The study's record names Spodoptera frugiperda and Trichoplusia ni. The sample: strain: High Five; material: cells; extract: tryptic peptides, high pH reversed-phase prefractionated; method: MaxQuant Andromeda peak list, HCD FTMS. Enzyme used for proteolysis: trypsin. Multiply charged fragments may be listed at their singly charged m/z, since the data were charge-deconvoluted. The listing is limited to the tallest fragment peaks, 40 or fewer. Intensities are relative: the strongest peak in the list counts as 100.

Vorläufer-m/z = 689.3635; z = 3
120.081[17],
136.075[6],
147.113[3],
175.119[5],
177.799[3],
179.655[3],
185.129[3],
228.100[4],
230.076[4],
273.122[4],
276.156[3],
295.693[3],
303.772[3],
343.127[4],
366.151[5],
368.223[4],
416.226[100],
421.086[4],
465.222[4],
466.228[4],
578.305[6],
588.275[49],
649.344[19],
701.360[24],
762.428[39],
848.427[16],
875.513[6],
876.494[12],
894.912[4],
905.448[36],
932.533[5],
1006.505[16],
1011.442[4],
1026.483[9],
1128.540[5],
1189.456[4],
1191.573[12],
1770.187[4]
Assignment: GGHNVIALLGGATGFIGDPSGR
Reliability: confident
Calculated mass: 2065.0705 Da; Matched intensity: 80%; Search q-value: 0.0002; Protein match: Tyrosine--tRNA ligase (LOC113492031, A0A7E5VA03)
Peak identities:
- imm(F), 120.081
- y1, 175.119
- internal IA, 185.129
- b4, 366.151
- y4, 416.226
- b5, 465.222
- b6, 578.305
- y6, 588.275
- b7, 649.344
- y7, 701.360
- b8, 762.428
- y8, 848.427
- b9, 875.513
- y9, 905.448
- b10, 932.533
- y10, 1006.505
- y13, 1191.573